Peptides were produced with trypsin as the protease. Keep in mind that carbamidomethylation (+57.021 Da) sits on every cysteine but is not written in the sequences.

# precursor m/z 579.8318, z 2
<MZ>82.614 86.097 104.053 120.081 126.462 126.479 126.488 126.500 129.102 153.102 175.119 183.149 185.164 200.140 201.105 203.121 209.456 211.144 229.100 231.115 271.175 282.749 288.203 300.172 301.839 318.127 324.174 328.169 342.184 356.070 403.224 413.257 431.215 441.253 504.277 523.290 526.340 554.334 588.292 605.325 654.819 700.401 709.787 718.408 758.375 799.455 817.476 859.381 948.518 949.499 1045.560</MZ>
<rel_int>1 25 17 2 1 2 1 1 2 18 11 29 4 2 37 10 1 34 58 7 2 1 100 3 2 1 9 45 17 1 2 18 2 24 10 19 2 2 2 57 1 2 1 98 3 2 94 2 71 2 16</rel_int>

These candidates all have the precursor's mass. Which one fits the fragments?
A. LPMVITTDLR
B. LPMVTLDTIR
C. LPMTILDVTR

Best fit: A

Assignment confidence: high, 99%
Fragment ions: 175.119: y1, 288.203: y2, 504.277: y4, 605.325: y5, 718.408: y6, 817.476: y7, 948.518: y8, 1045.560: y9, 523.290: y9^2, 211.144: b2, 342.184: b3, 441.253: b4, 554.334: b5, 271.175: y2-NH3, 588.292: y5-NH3, 700.401: y6-H2O, 324.174: b3-H2O, 183.149: a2, 413.257: a4, 526.340: a5, 201.105: int PM-CO, 203.121: int MV-CO, 229.100: int PM, 231.115: int MV, 318.127: int TTD, 328.169: int PMV, 431.215: int ITTD, 86.097: immonium L/I, 104.053: immonium M